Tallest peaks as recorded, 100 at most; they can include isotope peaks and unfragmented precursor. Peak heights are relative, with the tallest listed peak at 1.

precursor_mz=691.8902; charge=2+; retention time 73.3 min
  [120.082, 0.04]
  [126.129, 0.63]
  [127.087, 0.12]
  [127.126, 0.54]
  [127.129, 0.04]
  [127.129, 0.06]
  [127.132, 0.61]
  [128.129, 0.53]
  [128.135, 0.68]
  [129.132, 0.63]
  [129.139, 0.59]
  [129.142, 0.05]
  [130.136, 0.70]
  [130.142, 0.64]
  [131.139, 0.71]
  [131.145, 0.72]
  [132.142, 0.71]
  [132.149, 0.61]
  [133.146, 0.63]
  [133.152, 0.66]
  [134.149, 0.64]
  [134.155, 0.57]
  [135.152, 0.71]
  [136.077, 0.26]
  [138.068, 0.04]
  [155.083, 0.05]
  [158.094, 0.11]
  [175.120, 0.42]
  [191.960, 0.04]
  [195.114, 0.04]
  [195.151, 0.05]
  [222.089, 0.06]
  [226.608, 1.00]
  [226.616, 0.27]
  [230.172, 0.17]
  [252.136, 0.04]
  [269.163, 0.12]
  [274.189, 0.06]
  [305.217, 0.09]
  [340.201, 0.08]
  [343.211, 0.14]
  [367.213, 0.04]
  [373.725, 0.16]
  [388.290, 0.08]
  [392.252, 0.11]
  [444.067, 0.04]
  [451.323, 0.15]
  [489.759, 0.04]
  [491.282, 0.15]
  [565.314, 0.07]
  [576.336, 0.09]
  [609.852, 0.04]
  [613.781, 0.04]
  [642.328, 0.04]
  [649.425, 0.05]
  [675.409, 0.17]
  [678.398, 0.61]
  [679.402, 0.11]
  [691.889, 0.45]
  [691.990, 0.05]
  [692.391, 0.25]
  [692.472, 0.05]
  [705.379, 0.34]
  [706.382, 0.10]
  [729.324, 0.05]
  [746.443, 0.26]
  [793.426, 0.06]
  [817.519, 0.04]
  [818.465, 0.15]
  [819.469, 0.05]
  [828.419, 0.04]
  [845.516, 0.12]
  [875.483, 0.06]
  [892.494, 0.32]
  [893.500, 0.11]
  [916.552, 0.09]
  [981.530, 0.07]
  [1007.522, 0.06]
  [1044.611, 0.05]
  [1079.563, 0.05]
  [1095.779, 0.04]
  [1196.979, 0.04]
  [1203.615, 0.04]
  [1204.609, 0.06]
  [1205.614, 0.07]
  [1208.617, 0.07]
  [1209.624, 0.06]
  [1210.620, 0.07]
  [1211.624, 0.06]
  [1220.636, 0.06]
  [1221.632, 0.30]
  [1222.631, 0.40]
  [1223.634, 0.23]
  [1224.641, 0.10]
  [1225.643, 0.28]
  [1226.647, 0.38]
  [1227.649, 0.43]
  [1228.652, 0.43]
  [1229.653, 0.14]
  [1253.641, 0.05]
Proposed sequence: (tmtpro)-ADVDLYQVR
How sure: 99%
Share of listed intensity explained: 67%
Protein: 26S proteasome non-ATPase regulatory subunit 9 (Psmd9, Q9CR00)
Residues whose order the peaks leave open: none
Peak identities:
- 131.15: reporter
- 132.14: reporter
- 135.15: reporter
- 131.14: reporter
- 130.14: reporter
- 128.14: reporter
- 133.15: reporter
- 134.15: reporter
- 130.14: reporter
- 133.15: reporter
- 126.13: reporter
- 129.13: reporter
- 127.13: reporter
- 678.40: y5
- 132.15: reporter
- 129.14: reporter
- 134.16: reporter
- 127.13: reporter
- 128.13: reporter
- 691.89: prec(2+)
- 175.12: y1
- 705.38: b4
- 892.49: y7
- 136.08: immonium Y
- 692.39: prec(2+)+i
- 818.47: b5
- 491.28: b2
- 679.40: y5+i
- 893.50: y7+i
- 158.09: y1-NH3
- 706.38: b4+i
- 305.22: intact tag
- 565.31: y4
- 981.53: b6
- 793.43: y6
- 1007.52: y8
- 127.13: reporter
- 274.19: y2
- 819.47: b5+i
- 129.14: reporter
- 127.13: reporter

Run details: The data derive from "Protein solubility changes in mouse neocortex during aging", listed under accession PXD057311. Sampled organism(s): Mus musculus. Conditions of this sample: run type: fraction series; material: neocortex; fraction: basic pH fraction 54. Enzymatic digestion was performed using trypsin. The fragmentation method was HCD, and the measurements were made on Orbitrap Exploris 480.